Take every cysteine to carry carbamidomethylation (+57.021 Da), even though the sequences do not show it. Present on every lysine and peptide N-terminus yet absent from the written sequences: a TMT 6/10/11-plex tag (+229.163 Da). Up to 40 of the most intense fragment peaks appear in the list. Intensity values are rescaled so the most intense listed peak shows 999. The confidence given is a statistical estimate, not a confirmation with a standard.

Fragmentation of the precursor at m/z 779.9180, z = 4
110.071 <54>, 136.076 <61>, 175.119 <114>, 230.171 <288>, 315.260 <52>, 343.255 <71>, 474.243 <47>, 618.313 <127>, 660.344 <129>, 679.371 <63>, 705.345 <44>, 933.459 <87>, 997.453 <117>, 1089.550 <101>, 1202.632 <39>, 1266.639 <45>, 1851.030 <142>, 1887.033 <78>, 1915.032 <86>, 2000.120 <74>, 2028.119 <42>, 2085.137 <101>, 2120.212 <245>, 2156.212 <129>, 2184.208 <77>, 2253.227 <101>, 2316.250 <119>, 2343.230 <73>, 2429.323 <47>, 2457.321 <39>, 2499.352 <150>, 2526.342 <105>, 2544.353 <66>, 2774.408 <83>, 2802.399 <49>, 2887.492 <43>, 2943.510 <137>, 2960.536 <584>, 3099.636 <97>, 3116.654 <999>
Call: LCDSYEIRPGKHLGVCISVANNR [0.99]
Modified residues: only the fixed ones; Elemental formula: C128[13C]8H224N38[15N]2O39S2; Monoisotopic mass: 3115.6425 Da; Precursor mass error: +0.1 ppm; Intensity explained: 75%; Backbone bonds with an ion: 13 of 22; Neutral mass: 3115.643 Da; Order not shown by the fragments: C2-D3, Y5-E6, I7-R8, P9-H12, C16-I17, A20-N22
Ion assignments:
110.071 <54> immonium H, 136.076 <61> immonium Y, 175.119 <114> y1, 230.171 <288> cleaved tag, 315.260 <52> a1, 343.255 <71> b1, 474.243 <47> y4, 618.313 <127> b3, 660.344 <129> y6, 679.371 <63> unknown, 705.345 <44> b4, 933.459 <87> y8, 997.453 <117> b6, 1089.550 <101> y10, 1202.632 <39> y11, 1266.639 <45> b8, 1851.030 <142> y15, 1887.033 <78> a12, 1915.032 <86> b12, 2000.120 <74> a13, 2028.119 <42> b13, 2085.137 <101> b14, 2120.212 <245> y17, 2156.212 <129> a15, 2184.208 <77> b15, 2253.227 <101> unknown, 2316.250 <119> unknown, 2343.230 <73> unknown, 2429.323 <47> a17, 2457.321 <39> b17, 2499.352 <150> y20, 2526.342 <105> b18-H2O, 2544.353 <66> b18, 2774.408 <83> y22, 2802.399 <49> unknown, 2887.492 <43> unknown, 2943.510 <137> unknown, 2960.536 <584> unknown, 3099.636 <97> unknown, 3116.654 <999> precursor

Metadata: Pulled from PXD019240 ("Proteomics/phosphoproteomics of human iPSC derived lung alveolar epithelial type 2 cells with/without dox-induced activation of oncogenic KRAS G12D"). organism=Homo sapiens. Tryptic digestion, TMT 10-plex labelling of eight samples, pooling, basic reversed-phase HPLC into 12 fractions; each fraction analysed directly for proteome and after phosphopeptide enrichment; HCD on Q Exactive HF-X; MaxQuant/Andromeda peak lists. The sample: strain: iPSC line with NKX2-1 GFP and SFTPC tdTomato reporters; material: iPSC-derived alveolar epithelial type 2 cells; genotype: doxycycline-inducible KRAS G12D in AAVS1; extract: whole proteome; tmt mix: doxycycline vs vehicle. Digest: trypsin. Acquisition was done on Q Exactive HF-X. Fragment m/z values are singly charged equivalents where a charge could be assigned, and as recorded otherwise.